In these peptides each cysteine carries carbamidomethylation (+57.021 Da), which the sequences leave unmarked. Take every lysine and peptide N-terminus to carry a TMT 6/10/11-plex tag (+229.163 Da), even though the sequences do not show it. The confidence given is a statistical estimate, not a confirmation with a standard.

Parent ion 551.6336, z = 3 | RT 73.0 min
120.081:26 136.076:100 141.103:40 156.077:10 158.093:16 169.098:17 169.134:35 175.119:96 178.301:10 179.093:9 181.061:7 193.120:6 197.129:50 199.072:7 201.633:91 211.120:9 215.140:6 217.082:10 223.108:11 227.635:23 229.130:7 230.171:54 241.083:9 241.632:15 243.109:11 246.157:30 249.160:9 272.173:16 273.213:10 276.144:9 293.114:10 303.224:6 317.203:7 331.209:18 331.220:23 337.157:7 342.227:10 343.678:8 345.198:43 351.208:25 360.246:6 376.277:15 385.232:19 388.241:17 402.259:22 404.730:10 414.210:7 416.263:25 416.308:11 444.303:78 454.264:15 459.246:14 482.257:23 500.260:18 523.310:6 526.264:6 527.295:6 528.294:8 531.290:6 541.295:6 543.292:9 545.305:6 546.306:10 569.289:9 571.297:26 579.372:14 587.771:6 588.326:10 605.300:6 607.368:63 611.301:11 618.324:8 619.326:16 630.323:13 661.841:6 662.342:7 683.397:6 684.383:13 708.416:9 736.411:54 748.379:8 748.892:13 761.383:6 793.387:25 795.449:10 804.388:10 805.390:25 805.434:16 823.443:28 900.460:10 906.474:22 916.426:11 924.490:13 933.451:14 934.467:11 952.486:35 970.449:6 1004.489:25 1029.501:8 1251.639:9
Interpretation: TLYESELADARR
Confidence: 0.90
Lower-ranked matches: TLYESELADRAR (0.05)
Bond coverage: 9 of 11
Protein: Lamin-B2 (Lmnb2, P21619)
Residues: 72-83
Species: Mus musculus
Measured neutral mass: 1651.879 Da
Fragment matches (best match):
m/z 136.076: Imm-Y
m/z 158.093: y1-NH3
m/z 175.119: y1
m/z 193.120: y3-NH3²⁺
m/z 199.072: internal ES-H2O
m/z 201.633: y3²⁺
m/z 217.082: internal ES
m/z 230.171: tag ion
m/z 293.114: internal YE
m/z 303.224: a1
m/z 331.220: b1
m/z 351.208: y6²⁺
m/z 385.232: y3-NH3
m/z 402.259: y3
m/z 414.210: internal ADAR
m/z 416.308: a2
m/z 444.303: b2
m/z 459.246: y8²⁺
m/z 500.260: y4-NH3
m/z 571.297: y5-NH3
m/z 579.372: a3
m/z 588.326: y5
m/z 605.300: y10²⁺
m/z 607.368: b3
m/z 661.841: y11²⁺
m/z 662.342: y11²⁺+i
m/z 683.397: y6-H2O
m/z 684.383: y6-NH3
m/z 708.416: a4
m/z 736.411: b4
m/z 795.449: a5
m/z 805.434: b5-H2O
m/z 823.443: b5
m/z 900.460: y8-NH3
m/z 924.490: a6
m/z 934.467: b6-H2O
m/z 952.486: b6
m/z 1029.501: y9-NH3
m/z 1251.639: b9

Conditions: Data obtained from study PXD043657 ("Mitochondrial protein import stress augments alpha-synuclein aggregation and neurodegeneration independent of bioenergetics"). Material from Mus musculus was analysed. Sample details: material: spinal cord, Triton X-100 insoluble fraction; extract: 0.5% Triton X-100 insoluble fraction. The proteins were cleaved with trypsin. Acquisition was done on Orbitrap Fusion Lumos.